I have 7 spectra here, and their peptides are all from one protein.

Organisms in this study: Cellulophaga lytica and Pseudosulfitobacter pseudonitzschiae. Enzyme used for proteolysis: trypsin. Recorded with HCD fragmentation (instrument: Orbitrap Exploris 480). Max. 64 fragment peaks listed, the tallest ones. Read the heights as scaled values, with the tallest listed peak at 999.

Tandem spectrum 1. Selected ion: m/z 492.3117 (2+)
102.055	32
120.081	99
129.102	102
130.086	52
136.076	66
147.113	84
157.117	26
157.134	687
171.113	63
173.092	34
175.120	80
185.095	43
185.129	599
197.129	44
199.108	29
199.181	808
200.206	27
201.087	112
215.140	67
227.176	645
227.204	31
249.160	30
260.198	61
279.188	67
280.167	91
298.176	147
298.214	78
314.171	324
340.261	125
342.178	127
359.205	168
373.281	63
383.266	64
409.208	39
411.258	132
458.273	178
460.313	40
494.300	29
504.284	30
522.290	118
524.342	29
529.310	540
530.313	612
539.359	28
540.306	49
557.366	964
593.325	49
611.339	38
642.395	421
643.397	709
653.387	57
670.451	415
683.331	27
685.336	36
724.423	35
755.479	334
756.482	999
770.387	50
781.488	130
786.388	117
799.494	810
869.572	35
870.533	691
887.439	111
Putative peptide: LAELPSLIK
ID confidence: 99%
Annotation: 102.055 imm E, 129.102 y1-H2O, 130.086 y1-NH3, 147.113 y1, 157.134 a2, 185.129 b2, 260.198 y2, 279.188 y5(2+), 280.167 internal-LPS-H2O, 298.176 internal-LPS, 314.171 b3, 373.281 y3, 411.258 internal-LPSL, 460.313 y4, 539.359 y5-H2O, 557.366 y5, 593.325 b6-H2O, 611.339 b6, 670.451 y6, 724.423 b7, 781.488 y7-H2O, 799.494 y7, 870.533 y8
Apparently also in the isolation window: LIILAVPSR (2+), giving 175.120 y1, 227.176 b2, 340.261 b3, 359.205 y3, 458.273 y4, 529.310 y5, 642.395 y6, 755.479 y7

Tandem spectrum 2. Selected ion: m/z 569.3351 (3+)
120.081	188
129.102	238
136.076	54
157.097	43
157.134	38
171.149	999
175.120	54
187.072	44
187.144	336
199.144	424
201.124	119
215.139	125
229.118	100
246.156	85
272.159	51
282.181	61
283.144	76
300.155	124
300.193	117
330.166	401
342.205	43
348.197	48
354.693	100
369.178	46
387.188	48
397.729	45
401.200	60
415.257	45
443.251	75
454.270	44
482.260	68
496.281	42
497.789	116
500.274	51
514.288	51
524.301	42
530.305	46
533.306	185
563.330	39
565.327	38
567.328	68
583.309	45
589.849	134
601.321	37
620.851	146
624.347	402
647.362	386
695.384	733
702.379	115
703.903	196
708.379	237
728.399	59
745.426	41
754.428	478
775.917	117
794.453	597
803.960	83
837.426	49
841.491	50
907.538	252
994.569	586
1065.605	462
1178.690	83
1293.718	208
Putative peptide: VVTLDLASLVAGTKYR
ID confidence: 99%
Annotation: 136.076 imm Y, 171.149 a2, 175.120 y1, 187.144 internal-TL-CO, 199.144 b2, 201.124 internal-VT, 215.139 internal-TL, 229.118 internal-LD, 272.159 internal-LAS, 282.181 b3-H2O, 300.155 internal-DLA, 300.193 b3, 330.166 internal-TLD, 342.205 internal-LDL, 348.197 y6(2+), 387.188 internal-DLAS, 397.729 y7(2+), 443.251 internal-TLDL, 454.270 y8(2+), 497.789 y9(2+), 524.301 y10-H2O(2+), 533.306 y10(2+), 563.330 precursor-H2O(3+), 567.328 y4, 589.849 y11(2+), 624.347 y5, 647.362 y12(2+), 695.384 y6, 703.903 y13(2+), 745.426 y14-H2O(2+), 754.428 y14(2+), 794.453 y7, 803.960 y15(2+), 907.538 y8, 994.569 y9, 1065.605 y10, 1178.690 y11, 1293.718 y12

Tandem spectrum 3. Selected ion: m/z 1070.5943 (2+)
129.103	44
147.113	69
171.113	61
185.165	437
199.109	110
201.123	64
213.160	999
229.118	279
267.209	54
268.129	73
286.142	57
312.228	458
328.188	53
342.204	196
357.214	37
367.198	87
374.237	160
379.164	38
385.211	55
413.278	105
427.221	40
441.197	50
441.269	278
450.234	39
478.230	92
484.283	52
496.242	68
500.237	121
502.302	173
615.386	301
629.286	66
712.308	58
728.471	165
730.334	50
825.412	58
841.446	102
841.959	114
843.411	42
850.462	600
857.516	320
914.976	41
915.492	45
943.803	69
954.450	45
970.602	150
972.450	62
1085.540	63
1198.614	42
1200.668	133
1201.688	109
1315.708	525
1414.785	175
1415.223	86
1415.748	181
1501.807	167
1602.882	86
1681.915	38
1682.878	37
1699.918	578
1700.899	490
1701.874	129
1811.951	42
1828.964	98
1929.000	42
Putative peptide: VIVEPTSVDETIEILQNIK
ID confidence: 99%
Annotation: 129.103 y1-H2O, 147.113 y1, 171.113 internal-PT-CO, 185.165 a2, 199.109 internal-PT, 201.123 internal-VE-CO, 213.160 b2, 229.118 internal-VE, 268.129 internal-PTS-H2O, 286.142 internal-PTS, 312.228 b3, 342.204 internal-IVE, 357.214 y3-NH3, 374.237 y3, 385.211 internal-PTSV, 413.278 a4, 427.221 internal-VEPT, 441.269 b4, 500.237 internal-PTSVD, 502.302 y4, 615.386 y5, 728.471 y6, 841.446 y15-H2O(2+), 841.959 y15-NH3(2+), 850.462 y15(2+), 857.516 y7, 914.976 y16(2+), 970.602 y8, 1200.668 y10, 1315.708 y11, 1414.785 y12, 1501.807 y13, 1602.882 y14, 1681.915 y15-H2O, 1682.878 y15-NH3, 1699.918 y15, 1811.951 y16-NH3, 1828.964 y16

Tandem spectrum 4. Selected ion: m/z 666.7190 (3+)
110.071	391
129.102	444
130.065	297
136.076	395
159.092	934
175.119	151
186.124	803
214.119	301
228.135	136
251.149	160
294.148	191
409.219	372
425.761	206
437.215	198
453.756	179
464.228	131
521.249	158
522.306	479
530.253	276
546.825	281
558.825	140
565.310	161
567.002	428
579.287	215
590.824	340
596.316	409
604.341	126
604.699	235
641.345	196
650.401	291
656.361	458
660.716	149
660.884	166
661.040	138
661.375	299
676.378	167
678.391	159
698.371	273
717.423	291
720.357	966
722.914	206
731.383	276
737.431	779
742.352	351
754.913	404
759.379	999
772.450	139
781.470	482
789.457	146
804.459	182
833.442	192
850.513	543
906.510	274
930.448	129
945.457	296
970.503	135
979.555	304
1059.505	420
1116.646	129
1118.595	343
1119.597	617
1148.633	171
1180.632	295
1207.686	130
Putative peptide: ADIHKIIDIELSKLYAR
ID confidence: 99%
Annotation: 110.071 imm H, 136.076 imm Y, 175.119 y1, 409.219 y3, 425.761 y7(2+), 437.215 b4, 453.756 b8(2+), 522.306 y4, 546.825 y9(2+), 565.310 b5, 567.002 y14(3+), 604.341 y10(2+), 604.699 y15(3+), 650.401 y5, 660.716 precursor-H2O(3+), 660.884 y11(2+), 661.040 precursor-NH3(3+), 661.375 precursor-NH3(3+) isotope, 678.391 b6, 717.423 y12(2+), 737.431 y6, 781.470 y13(2+), 850.513 y7, 906.510 b8, 979.555 y8, 1148.633 b10

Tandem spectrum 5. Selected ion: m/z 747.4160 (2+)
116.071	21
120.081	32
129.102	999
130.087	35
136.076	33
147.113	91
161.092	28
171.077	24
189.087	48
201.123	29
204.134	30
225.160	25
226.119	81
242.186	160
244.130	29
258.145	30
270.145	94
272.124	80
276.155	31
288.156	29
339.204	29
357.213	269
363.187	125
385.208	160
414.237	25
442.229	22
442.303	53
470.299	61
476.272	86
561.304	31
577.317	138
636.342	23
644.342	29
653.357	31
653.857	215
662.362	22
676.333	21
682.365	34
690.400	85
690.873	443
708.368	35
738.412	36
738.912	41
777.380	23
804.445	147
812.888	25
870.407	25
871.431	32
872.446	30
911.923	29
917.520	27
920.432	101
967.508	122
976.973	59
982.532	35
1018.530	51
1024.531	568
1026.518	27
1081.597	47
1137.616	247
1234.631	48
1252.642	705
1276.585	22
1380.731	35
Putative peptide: IKDIGYNLTLSEK
ID confidence: 99%
Annotation: 129.102 y1-H2O, 130.087 y1-NH3, 136.076 imm Y, 147.113 y1, 201.123 internal-LS, 225.160 b2-NH3, 242.186 b2, 244.130 internal-KD, 258.145 y2-H2O, 276.155 y2, 339.204 b3-H2O, 357.213 b3, 363.187 y3, 414.237 internal-KDIG, 442.303 a4, 470.299 b4, 476.272 y4, 577.317 y5, 682.365 y12-NH3(2+), 690.400 y6, 690.873 y12(2+), 738.412 precursor-H2O(2+), 738.912 precursor-H2O(2+) isotope, 804.445 y7, 967.508 y8, 1024.531 y9, 1137.616 y10, 1234.631 y11-H2O, 1252.642 y11, 1380.731 y12

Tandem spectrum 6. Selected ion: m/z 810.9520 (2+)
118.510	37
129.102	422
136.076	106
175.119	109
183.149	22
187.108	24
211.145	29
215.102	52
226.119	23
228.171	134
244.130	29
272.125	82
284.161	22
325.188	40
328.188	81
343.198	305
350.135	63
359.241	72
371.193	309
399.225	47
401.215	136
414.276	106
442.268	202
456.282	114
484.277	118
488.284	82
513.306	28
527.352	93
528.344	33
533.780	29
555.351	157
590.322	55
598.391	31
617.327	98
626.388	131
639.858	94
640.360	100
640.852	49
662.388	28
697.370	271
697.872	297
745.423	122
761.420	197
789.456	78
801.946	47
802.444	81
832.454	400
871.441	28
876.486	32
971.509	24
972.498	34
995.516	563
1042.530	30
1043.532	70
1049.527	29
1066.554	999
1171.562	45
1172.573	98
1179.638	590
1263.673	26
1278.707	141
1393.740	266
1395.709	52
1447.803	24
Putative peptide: VKDVIAYSKEEALR
ID confidence: 99%
Annotation: 136.076 imm Y, 175.119 y1, 187.108 internal-DV-CO, 211.145 b2-NH3, 215.102 internal-DV, 228.171 b2, 244.130 internal-KD, 325.188 b3-H2O, 328.188 internal-DVI, 343.198 b3, 359.241 y3, 399.225 internal-DVIA, 442.268 b4, 456.282 internal-KDVI, 488.284 y4, 533.780 y9(2+), 555.351 b5, 590.322 y10(2+), 598.391 a6, 617.327 y5, 626.388 b6, 639.858 y11(2+), 640.360 y11(2+) isotope, 697.370 y12(2+), 697.872 y12(2+) isotope, 745.423 y6, 761.420 y13(2+), 789.456 b7, 801.946 precursor-H2O(2+), 802.444 precursor-NH3(2+), 832.454 y7, 876.486 b8, 995.516 y8, 1049.527 y9-NH3, 1066.554 y9, 1179.638 y10, 1278.707 y11, 1393.740 y12

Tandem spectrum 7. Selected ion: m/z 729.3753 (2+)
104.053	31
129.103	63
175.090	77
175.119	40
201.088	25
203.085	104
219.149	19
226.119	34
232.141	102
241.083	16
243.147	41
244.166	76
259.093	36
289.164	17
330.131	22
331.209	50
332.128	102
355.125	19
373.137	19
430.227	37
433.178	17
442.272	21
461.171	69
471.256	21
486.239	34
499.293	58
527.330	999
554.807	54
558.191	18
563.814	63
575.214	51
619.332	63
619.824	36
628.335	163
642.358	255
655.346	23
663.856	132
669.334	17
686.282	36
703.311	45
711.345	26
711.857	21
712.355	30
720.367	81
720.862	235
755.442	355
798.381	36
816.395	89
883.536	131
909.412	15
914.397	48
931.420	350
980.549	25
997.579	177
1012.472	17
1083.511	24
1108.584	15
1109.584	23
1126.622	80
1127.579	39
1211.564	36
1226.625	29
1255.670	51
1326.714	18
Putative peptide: MAEENKLDPVVGR
ID confidence: 99%
Annotation: 104.053 imm M, 175.090 a2, 175.119 y1, 201.088 internal-AE, 203.085 b2, 232.141 y2, 241.083 internal-EE-H2O, 243.147 internal-NK, 259.093 internal-EE, 330.131 internal-AEE, 331.209 y3, 332.128 b3, 355.125 internal-EEN-H2O, 373.137 internal-EEN, 433.178 a4, 442.272 y8(2+), 461.171 b4, 471.256 internal-NKLD, 499.293 y9(2+), 527.330 y5, 554.807 y10-H2O(2+), 558.191 b5-NH3, 563.814 y10(2+), 575.214 b5, 619.332 y11-H2O(2+), 619.824 y11-NH3(2+), 628.335 y11(2+), 642.358 y6, 655.346 y12-NH3(2+), 663.856 y12(2+), 686.282 b6-NH3, 703.311 b6, 720.367 precursor-H2O(2+), 720.862 precursor-NH3(2+), 755.442 y7, 798.381 b7-H2O, 816.395 b7, 883.536 y8, 914.397 b8-NH3, 931.420 b8, 980.549 y9-NH3, 997.579 y9, 1126.622 y10, 1255.670 y11, 1326.714 y12

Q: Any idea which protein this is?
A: ATPase AAA-2 domain protein (Celly_2413, F0RHG4, Cellulophaga lytica).

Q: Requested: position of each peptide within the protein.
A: VKDVIAYSKEEALR (9-22), MAEENKLDPVVGR (205-217), VVTLDLASLVAGTKYR (271-286), VIVEPTSVDETIEILQNIK (369-387), LAELPSLIK (531-539), ADIHKIIDIELSKLYAR (751-767), IKDIGYNLTLSEK (768-780).

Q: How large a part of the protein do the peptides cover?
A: They account for 101 of the protein's 850 residues (12%).